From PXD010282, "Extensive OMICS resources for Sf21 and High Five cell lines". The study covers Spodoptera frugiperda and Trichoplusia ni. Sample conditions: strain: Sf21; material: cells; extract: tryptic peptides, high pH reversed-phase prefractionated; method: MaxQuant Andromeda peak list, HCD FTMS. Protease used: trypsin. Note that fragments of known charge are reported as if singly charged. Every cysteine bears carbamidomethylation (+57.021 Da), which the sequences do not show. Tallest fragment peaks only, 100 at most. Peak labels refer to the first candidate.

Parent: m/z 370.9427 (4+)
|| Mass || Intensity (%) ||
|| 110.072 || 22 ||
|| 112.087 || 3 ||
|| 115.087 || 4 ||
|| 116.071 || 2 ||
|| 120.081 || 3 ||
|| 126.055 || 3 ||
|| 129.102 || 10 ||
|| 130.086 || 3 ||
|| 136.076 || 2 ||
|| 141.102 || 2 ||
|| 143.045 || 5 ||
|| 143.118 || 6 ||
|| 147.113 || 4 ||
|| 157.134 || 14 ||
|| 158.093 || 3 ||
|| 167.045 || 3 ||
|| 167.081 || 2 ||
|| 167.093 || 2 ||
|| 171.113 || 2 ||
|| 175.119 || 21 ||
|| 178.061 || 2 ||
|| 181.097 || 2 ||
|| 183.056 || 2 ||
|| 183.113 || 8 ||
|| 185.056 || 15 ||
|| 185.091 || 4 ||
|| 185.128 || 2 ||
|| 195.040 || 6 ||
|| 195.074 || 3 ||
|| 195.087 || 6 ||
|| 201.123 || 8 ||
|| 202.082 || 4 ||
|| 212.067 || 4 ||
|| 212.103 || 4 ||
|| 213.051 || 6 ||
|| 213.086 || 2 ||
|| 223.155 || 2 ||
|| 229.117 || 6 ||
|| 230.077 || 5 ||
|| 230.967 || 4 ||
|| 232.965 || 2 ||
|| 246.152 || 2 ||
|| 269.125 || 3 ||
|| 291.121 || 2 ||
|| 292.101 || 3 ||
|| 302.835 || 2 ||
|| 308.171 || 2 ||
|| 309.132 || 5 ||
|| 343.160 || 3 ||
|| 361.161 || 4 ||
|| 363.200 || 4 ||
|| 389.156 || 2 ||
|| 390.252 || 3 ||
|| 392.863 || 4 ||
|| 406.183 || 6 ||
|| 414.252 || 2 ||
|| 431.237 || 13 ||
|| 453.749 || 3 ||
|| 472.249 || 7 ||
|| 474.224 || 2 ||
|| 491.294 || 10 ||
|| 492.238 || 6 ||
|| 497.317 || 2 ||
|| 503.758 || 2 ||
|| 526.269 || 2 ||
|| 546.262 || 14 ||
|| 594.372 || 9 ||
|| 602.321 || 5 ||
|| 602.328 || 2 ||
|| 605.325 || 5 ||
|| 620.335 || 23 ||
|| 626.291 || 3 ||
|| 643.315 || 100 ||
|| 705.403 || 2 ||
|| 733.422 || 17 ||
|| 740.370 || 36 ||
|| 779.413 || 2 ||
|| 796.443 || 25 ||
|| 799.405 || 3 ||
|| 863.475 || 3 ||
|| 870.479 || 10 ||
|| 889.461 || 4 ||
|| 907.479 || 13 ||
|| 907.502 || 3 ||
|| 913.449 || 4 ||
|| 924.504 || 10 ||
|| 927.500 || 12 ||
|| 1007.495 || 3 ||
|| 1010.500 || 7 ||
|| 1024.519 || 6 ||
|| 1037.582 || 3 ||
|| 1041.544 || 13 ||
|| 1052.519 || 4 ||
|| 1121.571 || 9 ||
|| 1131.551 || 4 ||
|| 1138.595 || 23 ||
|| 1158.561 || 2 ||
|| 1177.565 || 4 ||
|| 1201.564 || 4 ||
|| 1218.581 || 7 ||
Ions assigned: none made
Sequence: none found
Observed mass: 1479.742 Da